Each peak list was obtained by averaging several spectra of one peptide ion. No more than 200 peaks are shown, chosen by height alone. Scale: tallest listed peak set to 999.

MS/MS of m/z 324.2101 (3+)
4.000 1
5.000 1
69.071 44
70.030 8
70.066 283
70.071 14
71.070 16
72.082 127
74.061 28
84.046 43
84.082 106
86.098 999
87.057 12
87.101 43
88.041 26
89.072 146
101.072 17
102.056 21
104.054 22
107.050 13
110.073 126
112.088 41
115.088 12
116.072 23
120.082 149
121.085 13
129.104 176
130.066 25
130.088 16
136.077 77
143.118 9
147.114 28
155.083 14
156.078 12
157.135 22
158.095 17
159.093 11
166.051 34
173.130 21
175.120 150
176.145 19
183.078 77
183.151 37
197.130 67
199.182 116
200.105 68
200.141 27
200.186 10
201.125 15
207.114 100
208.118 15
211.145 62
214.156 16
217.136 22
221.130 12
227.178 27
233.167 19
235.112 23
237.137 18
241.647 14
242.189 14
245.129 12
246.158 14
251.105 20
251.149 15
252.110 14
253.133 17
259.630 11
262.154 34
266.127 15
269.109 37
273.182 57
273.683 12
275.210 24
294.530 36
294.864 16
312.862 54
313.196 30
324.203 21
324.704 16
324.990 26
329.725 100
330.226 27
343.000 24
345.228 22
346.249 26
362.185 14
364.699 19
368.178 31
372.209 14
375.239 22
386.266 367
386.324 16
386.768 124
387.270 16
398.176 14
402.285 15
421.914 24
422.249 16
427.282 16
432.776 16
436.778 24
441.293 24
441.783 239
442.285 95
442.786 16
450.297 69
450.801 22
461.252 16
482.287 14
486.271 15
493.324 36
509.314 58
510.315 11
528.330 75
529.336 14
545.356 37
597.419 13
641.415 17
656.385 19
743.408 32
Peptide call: AQLITLRR
Match confidence: high
Molecular formula: C42H79N15O11 | Monoisotopic mass: 969.6083 Da | Explained intensity: 51% | Bonds covered: 5 of 7 | Source protein: Uncharacterized protein YieE (yieE, P0ADM8) | Protein positions: 142-149 | Organism: Escherichia coli | Stretches of unproven order: T5-R7
Ion assignments: [(175.12, "y1"), (545.36, "y4"), (273.18, "y4 2+"), (329.73, "y5 2+"), (386.27, "y6 2+"), (450.30, "y7 2+"), (200.11, "b2"), (158.10, "y1-NH3"), (427.28, "y3-NH3"), (528.33, "y4-NH3"), (641.42, "y5-NH3"), (441.29, "y7-H2O 2+"), (441.78, "y7-NH3 2+"), (183.08, "b2-NH3"), (509.31, "b5-H2O"), (199.18, "int(LI-CO)"), (227.18, "int(LI)"), (74.06, "Imm-T"), (84.05, "Imm-Q-NH3"), (86.10, "Imm-L/I"), (101.07, "Imm-Q"), (112.09, "Imm-R-NH3"), (87.10, "Imm-L/I isotope"), (200.19, "int(LI-CO) isotope"), (273.68, "y4 2+ isotope"), (330.23, "y5 2+ isotope"), (386.77, "y6 2+ isotope"), (387.27, "y6 2+ 2nd isotope"), (442.29, "y7-NH3 2+ isotope"), (442.79, "y7-NH3 2+ 2nd isotope"), (450.80, "y7 2+ isotope"), (510.32, "b5-H2O isotope"), (529.34, "y4-NH3 isotope")]

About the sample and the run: Organism of origin: Escherichia coli. Precursors were fragmented using HCD.